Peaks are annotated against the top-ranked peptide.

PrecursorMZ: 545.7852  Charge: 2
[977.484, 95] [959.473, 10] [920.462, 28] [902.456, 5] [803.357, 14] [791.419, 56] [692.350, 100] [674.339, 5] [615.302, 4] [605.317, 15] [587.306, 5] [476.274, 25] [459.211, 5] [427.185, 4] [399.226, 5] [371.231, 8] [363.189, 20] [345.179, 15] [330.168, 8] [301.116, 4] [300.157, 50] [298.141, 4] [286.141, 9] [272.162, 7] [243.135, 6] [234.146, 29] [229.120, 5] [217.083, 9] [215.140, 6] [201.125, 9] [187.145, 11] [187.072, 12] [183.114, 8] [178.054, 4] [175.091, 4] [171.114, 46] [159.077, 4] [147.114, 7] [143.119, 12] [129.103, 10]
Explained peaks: 147.114 y1, 234.146 y2, 476.274 y4, 605.317 y5, 977.484 y9, 229.120 b2, 615.302 b6, 129.103 y1-18, 587.306 y5-18, 959.473 y9-18, 201.125 a2, 330.168 internal-EIS, 459.211 internal-EEIS
Suggested sequence: LDLSGEEISK
Estimated confidence: 0.50
Alternative assignments: LDLGSEEISK 0.40; LDLSGEIESK 0.05
Precursor neutral mass: 1089.556 Da

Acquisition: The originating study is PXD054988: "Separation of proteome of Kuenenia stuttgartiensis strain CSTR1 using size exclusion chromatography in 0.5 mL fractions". Material from Candidatus Kuenenia stuttgartensis was analysed. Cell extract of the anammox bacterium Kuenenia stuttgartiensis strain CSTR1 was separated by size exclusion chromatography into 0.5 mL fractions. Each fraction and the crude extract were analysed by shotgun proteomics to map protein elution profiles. Recorded for this sample: run type: fraction series; strain: CSTR1; material: cell extract; extract: size exclusion fraction F4 (0.5 mL); fraction: F4. Digestion of the proteins employed trypsin. Peptides were fragmented with HCD and the spectra were recorded on Orbitrap Fusion.